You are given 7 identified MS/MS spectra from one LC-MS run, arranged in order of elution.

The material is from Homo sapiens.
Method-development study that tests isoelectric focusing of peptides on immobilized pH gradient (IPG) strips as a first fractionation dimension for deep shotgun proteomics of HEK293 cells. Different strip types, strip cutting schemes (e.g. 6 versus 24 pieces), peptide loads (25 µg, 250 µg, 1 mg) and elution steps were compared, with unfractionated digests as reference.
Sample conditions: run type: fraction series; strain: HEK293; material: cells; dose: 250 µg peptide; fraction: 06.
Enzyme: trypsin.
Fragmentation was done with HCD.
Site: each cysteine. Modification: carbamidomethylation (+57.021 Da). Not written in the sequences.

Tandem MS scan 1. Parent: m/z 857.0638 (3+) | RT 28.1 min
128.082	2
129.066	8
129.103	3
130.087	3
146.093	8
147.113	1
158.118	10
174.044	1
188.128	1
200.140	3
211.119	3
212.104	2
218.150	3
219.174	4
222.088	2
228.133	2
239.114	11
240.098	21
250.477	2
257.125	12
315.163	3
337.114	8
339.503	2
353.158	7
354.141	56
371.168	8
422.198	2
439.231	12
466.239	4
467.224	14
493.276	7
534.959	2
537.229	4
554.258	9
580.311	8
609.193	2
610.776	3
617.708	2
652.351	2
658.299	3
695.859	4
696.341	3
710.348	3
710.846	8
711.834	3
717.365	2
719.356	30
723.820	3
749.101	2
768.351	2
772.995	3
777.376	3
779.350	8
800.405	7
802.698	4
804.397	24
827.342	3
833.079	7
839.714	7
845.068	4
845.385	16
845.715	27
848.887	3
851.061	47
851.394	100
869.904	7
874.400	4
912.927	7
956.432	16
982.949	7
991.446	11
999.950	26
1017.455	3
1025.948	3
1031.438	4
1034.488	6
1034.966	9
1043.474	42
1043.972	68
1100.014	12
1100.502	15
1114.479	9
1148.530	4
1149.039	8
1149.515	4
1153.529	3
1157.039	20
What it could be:
  QQNLSSSSNADQRPHDSHSFQAK 99%
Fragment ions: 129.10 [y1-H2O], 130.09 [y1-NH3], 147.11 [y1], 200.14 [y2-H2O], 218.15 [y2], 228.13 [internal NL], 239.11 [b2-H2O], 240.10 [b2-NH3], 257.13 [b2], 353.16 [b3-H2O], 354.14 [b3-NH3], 371.17 [b3], 466.24 [b4-H2O], 467.22 [b4-NH3], 493.28 [y4], 554.26 [b5-NH3], 580.31 [y5], 710.35 [y12-H2O++], 710.85 [y12-NH3++], 717.37 [y6], 719.36 [y12++], 768.35 [y13-NH3++], 804.40 [y7], 851.06 [precursor-H2O+++], 851.39 [precursor-NH3+++], 874.40 [b16-H2O++], 912.93 [y16++], 956.43 [y17++], 991.45 [y18-NH3++], 999.95 [y18++], 1017.46 [b10], 1034.97 [y19-NH3++], 1043.47 [y19++], 1043.97 [y19++ isotope], 1100.01 [y20++], 1114.48 [b11-H2O], 1148.53 [y21-NH3++], 1149.04 [y21-NH3++ isotope], 1153.53 [y10], 1157.04 [y21++]

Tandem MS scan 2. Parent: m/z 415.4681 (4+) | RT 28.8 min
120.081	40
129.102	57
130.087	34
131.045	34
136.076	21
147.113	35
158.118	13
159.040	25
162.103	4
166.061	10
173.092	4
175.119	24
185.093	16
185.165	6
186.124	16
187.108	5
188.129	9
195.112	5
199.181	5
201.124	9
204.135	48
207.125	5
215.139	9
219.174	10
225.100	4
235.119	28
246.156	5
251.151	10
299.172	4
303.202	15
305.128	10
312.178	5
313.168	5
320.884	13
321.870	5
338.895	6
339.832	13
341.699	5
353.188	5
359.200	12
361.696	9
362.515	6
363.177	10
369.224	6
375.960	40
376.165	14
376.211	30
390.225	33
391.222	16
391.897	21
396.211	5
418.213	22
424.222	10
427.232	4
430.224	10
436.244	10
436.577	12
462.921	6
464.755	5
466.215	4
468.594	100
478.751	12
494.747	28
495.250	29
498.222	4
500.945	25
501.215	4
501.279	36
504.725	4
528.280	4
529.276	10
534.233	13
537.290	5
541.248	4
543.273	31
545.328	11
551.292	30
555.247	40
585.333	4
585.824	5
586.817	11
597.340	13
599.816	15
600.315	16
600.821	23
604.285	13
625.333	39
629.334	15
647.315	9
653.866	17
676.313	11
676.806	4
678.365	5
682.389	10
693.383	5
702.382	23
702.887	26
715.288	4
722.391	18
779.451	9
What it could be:
  [+43.0058]-DPPHRPHPHELVGK 99%
Fragment ions: 129.10 [y1-H2O], 130.09 [y1-NH3], 131.05 [a1], 147.11 [y1], 159.04 [b1], 186.12 [y2-H2O], 187.11 [y2-NH3], 204.14 [y2], 303.20 [y3], 341.70 [y6++], 363.18 [b6-H2O++], 375.96 [y13++++], 376.21 [y13++++ isotope], 390.23 [y7++], 391.22 [internal PHR], 436.24 [y11+++], 436.58 [y11+++ isotope], 468.59 [y12+++], 500.95 [y13+++], 501.28 [y13+++ isotope], 528.28 [internal HRPH], 545.33 [y5], 585.33 [y10++], 625.33 [internal PHRPH], 653.87 [y11++], 682.39 [y6], 693.38 [y12-H2O++], 702.38 [y12++], 702.89 [y12++ isotope], 722.39 [internal PPHRPH], 779.45 [y7]

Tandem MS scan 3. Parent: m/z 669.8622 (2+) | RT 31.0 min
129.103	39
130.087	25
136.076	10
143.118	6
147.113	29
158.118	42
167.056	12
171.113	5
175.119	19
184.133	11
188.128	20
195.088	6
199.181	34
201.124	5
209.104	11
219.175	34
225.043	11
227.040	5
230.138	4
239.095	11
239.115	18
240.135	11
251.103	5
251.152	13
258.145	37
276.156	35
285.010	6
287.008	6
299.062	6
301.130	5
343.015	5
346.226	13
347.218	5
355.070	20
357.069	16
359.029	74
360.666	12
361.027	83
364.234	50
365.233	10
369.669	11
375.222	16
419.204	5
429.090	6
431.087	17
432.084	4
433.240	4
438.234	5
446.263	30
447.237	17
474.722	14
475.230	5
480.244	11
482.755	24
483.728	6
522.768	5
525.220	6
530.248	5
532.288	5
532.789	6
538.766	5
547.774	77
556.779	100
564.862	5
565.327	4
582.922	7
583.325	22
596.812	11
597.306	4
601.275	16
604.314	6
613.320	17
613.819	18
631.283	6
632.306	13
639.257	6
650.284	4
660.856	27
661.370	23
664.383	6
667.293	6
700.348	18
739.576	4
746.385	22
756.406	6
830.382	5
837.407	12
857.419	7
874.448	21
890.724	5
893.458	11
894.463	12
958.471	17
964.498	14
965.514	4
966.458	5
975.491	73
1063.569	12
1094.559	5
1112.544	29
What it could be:
  LLHTQYHAVEK 99%
Fragment ions: 129.10 [y1-H2O], 130.09 [y1-NH3], 136.08 [Y immonium], 143.12 [internal AV-CO], 147.11 [y1], 171.11 [internal AV], 199.18 [a2], 209.10 [internal HA], 239.12 [internal HT], 251.15 [internal LH], 258.15 [y2-H2O], 276.16 [y2], 301.13 [internal YH], 346.23 [b3-H2O], 364.23 [b3], 375.22 [y3], 438.23 [b7-H2O++], 446.26 [y4], 447.24 [b7++], 482.76 [b8++], 532.29 [b9++], 532.79 [b9++ isotope], 547.77 [y9-H2O++], 556.78 [y9++], 583.33 [y5], 596.81 [b10++], 604.31 [y10-H2O++], 613.32 [y10++], 613.82 [y10++ isotope], 660.86 [precursor-H2O++], 746.39 [y6], 756.41 [b6], 857.42 [y7-NH3], 874.45 [y7], 893.46 [b7], 894.46 [b7 isotope], 958.47 [y8-NH3], 964.50 [b8], 975.49 [y8], 1063.57 [b9], 1112.54 [y9]

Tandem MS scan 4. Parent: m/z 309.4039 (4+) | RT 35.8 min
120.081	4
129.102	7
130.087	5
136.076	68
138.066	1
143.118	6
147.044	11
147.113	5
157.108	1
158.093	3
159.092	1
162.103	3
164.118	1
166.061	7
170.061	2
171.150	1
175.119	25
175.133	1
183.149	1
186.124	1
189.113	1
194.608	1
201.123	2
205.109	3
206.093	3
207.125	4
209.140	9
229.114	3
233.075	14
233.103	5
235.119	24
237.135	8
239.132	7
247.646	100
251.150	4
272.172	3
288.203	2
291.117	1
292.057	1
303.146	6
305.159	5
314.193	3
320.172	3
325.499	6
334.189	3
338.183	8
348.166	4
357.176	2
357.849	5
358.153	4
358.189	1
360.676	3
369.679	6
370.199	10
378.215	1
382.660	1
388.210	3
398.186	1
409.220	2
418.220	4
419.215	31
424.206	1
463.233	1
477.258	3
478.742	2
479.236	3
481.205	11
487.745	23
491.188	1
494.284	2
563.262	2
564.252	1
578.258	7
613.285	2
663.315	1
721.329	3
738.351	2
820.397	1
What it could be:
  YPHVEDYRR 99%
Fragment ions: 136.08 [Y immonium], 157.11 [y1-H2O], 158.09 [y1-NH3], 175.12 [y1], 207.13 [internal PH-CO], 209.14 [internal HV-CO], 235.12 [internal PH], 237.14 [internal HV], 239.13 [y3-NH3++], 247.65 [y3++], 305.16 [y4++], 314.19 [y2-NH3], 320.17 [internal YR], 325.50 [y7+++], 334.19 [internal PHV], 357.85 [y8+++], 360.68 [y5-H2O++], 369.68 [y5++], 398.19 [b3], 419.22 [y6++], 463.23 [internal PHVE], 477.26 [y3-NH3], 478.74 [y7-H2O++], 479.24 [b4-H2O], 481.21 [internal HVED], 487.75 [y7++], 494.28 [y3], 578.26 [internal PHVED], 721.33 [y5-NH3], 738.35 [y5], 820.40 [y6-NH3]

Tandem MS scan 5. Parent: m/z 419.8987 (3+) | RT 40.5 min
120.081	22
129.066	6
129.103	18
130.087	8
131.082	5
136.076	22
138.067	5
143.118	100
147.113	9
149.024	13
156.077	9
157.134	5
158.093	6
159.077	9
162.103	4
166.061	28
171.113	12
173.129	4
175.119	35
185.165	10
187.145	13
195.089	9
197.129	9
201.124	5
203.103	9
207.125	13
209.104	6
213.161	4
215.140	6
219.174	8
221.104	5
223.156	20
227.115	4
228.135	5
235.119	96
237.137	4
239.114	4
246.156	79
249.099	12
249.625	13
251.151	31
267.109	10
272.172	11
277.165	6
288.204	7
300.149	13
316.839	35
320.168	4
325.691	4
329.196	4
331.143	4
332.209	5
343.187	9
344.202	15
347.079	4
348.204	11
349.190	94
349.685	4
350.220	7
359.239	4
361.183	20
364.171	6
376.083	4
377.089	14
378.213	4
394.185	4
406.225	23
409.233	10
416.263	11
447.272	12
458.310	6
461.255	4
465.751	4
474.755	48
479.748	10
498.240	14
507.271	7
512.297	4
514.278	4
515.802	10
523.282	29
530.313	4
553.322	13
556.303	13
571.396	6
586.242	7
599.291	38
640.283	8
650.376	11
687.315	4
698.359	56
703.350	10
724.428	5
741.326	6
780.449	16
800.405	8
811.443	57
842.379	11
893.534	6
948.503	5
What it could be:
  [+42.0106]-GIPHLVTHDAR 90%
Fragment ions: 158.09 [y1-NH3], 175.12 [y1], 246.16 [y2], 249.63 [y4++], 300.15 [y5++], 316.84 [y8+++], 348.20 [internal IPH], 349.19 [y9+++], 349.69 [y6++], 350.22 [internal HLV], 361.18 [y3], 406.23 [y7++], 447.27 [internal PHLV], 465.75 [y8-H2O++], 474.76 [y8++], 498.24 [y4], 514.28 [y9-H2O++], 523.28 [y9++], 599.29 [y5], 698.36 [y6], 811.44 [y7], 948.50 [y8]

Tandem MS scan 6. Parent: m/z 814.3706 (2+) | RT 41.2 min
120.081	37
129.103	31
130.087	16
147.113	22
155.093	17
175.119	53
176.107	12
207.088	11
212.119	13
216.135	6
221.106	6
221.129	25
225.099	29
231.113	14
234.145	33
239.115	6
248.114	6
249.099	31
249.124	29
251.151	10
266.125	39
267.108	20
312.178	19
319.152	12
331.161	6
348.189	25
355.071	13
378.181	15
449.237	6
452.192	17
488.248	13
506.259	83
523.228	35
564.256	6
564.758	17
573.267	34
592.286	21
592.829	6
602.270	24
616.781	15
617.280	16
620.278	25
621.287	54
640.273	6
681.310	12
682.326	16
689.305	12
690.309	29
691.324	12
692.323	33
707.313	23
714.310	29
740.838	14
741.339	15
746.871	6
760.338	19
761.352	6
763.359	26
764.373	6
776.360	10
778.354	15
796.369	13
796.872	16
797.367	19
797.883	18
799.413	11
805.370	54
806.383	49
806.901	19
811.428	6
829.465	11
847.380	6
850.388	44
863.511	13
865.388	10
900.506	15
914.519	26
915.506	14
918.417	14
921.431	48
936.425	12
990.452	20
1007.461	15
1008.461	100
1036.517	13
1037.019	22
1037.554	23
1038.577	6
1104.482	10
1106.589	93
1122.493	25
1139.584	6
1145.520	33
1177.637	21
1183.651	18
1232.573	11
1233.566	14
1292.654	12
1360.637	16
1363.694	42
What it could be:
  FTFSHSASAAN[+0.9840]GTNSK 99%
Fragment ions: 120.08 [F immonium], 129.10 [y1-H2O], 130.09 [y1-NH3], 147.11 [y1], 207.09 [internal SH-H2O], 216.14 [y2-H2O], 221.13 [a2], 225.10 [internal SH], 231.11 [b2-H2O], 234.15 [y2], 249.12 [b2], 331.16 [y3-NH3], 348.19 [y3], 378.18 [b3-H2O], 449.24 [y4], 488.25 [y5-H2O], 506.26 [y5], 564.26 [y12-H2O++], 573.27 [y12++], 592.29 [a5], 602.27 [b5-H2O], 616.78 [y13++], 617.28 [y13++ isotope], 620.28 [b5], 621.29 [y6], 681.31 [y14-H2O++], 689.31 [b6-H2O], 690.31 [y14++], 692.32 [y7], 707.31 [b6], 740.84 [y15++], 741.34 [y15++ isotope], 760.34 [b7-H2O], 763.36 [y8], 778.35 [b7], 805.37 [precursor-H2O++], 847.38 [b8-H2O], 850.39 [y9], 865.39 [b8], 918.42 [b9-H2O], 921.43 [y10], 936.43 [b9], 990.45 [y11-H2O], 1007.46 [b10], 1008.46 [y11], 1104.48 [b11-H2O], 1122.49 [b11], 1145.52 [y12]

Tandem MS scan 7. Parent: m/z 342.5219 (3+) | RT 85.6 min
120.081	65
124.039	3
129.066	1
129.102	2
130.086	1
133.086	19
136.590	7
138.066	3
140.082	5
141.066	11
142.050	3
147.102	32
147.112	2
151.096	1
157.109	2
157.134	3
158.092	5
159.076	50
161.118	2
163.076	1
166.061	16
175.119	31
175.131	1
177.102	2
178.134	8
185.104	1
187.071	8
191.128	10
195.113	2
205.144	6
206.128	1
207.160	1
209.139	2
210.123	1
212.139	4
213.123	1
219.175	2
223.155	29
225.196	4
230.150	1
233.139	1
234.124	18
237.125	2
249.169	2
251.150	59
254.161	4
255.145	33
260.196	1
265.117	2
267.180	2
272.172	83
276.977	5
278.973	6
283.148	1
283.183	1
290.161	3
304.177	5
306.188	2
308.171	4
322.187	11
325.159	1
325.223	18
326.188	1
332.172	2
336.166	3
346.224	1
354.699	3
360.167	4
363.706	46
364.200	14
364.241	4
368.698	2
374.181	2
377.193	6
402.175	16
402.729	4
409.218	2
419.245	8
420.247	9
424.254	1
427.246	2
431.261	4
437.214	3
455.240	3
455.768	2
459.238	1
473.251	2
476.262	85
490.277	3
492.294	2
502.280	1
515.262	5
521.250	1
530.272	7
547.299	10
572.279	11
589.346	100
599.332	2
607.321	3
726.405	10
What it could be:
  DALHLGFPR 99%
Fragment ions: 120.08 [F immonium], 136.59 [y2++], 157.11 [y1-H2O], 158.09 [y1-NH3], 159.08 [a2], 175.12 [y1], 187.07 [b2], 210.12 [y3++], 223.16 [internal LH-CO], 251.15 [internal LH], 254.16 [y2-H2O], 255.15 [y2-NH3], 272.17 [y2], 308.17 [internal HLG], 322.19 [internal ALH], 363.71 [y6++], 409.22 [a4], 420.25 [y7++], 437.21 [b4], 455.24 [internal HLGF], 455.77 [y8++], 459.24 [y4-NH3], 476.26 [y4], 589.35 [y5], 607.32 [b6], 726.41 [y6]